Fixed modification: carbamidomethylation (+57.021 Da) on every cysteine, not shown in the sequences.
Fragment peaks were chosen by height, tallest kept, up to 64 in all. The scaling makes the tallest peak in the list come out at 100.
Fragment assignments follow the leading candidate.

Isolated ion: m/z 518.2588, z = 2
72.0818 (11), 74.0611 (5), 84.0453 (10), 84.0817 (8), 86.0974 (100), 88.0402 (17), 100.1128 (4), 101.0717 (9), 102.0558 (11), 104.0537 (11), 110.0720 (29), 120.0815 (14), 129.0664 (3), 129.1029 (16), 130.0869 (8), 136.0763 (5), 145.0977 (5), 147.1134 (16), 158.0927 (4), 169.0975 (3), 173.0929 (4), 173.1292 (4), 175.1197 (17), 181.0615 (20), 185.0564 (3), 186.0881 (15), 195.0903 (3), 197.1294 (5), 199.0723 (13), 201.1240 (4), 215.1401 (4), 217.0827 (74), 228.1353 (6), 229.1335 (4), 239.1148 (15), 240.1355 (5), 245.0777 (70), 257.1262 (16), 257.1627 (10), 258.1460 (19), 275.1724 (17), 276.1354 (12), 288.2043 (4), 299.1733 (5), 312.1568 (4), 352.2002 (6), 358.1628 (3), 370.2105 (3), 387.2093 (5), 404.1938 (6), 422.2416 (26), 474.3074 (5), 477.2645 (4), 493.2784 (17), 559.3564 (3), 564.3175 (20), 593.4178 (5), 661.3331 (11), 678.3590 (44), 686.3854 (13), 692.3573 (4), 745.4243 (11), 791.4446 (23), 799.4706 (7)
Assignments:
147.1134	y1 +K
275.1724	y2 +Q
422.2416	y3 +F
493.2784	y4 +A
564.3175	y5 +A
678.3590	y6 +N
791.4446	y7 +I
245.0777	b2 +DE
358.1628	b3 +I
129.1029	y1-H2O
130.0869	y1-NH3
257.1627	y2-H2O
258.1460	y2-NH3
661.3331	y6-NH3
88.0402	a1
217.0827	a2
158.0927	internal NA-CO
186.0881	internal NA
228.1353	internal IN
257.1262	internal NAA
276.1354	internal FQ
299.1733	internal INA
370.2105	internal INAA
404.1938	internal NAAF
84.0453	imm(E-H2O)
84.0817	imm(K-NH3)
86.0974	imm(L/I)
101.0717	imm(Q)
102.0558	imm(E)
120.0815	imm(F)
Best hit: DEINAAFQK, 99%
Molecular formula: C45H70N12O16
Theoretical neutral mass: 1034.5033 Da
Precursor mass error: -0.2 ppm
Intensity explained: 71%
Protein's organism: Streptomyces rimosus
Measured neutral mass: 1034.503 Da
Order not fixed by the main ion series: D1-E2

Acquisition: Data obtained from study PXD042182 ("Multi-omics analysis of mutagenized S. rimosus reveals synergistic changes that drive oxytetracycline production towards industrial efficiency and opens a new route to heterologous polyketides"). Sampled organism(s): Streptomyces rimosus subsp. rimosus. Recorded for this sample: material: cells. Peptides were produced with trypsin as the protease. Recorded on Q Exactive HF. Note that fragments of known charge are reported as if singly charged.